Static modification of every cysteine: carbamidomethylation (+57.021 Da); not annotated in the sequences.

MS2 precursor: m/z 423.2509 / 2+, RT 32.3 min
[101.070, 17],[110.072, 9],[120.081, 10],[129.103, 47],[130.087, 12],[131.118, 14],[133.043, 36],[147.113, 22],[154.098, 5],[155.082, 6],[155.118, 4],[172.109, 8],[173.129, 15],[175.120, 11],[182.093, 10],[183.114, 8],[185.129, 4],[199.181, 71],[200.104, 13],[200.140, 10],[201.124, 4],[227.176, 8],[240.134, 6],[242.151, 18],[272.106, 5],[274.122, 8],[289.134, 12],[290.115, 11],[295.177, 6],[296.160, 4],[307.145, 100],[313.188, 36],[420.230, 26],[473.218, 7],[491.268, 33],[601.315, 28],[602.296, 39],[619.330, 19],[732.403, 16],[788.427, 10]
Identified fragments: 147.113 [y1 +K], 307.145 [y2 +C], 420.230 [y3 +L], 491.268 [y4 +A], 619.330 [y5 +Q], 732.403 [y6 +L], 227.176 [b2 +IL], 129.103 [y1-H2O], 130.087 [y1-NH3], 289.134 [y2-H2O], 290.115 [y2-NH3], 602.296 [y5-NH3], 199.181 [a2], 172.109 [QA-CO internal], 185.129 [AL internal], 200.104 [QA internal], 242.151 [LQ internal], 274.122 [LC internal], 313.188 [LQA internal], 473.218 [QALC internal], 101.070 [imm Q], 133.043 [imm C(cam)]
Peptide call: ILQALCK (confidence 99%)
Monoisotopic mass: 844.4841 Da; Error: +3.8 ppm; Order not shown by the fragments: none

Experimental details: Recorded for this sample: material: cell pellet. Proteins were proteolysed with trypsin. The experiment used Q Exactive as its mass spectrometer.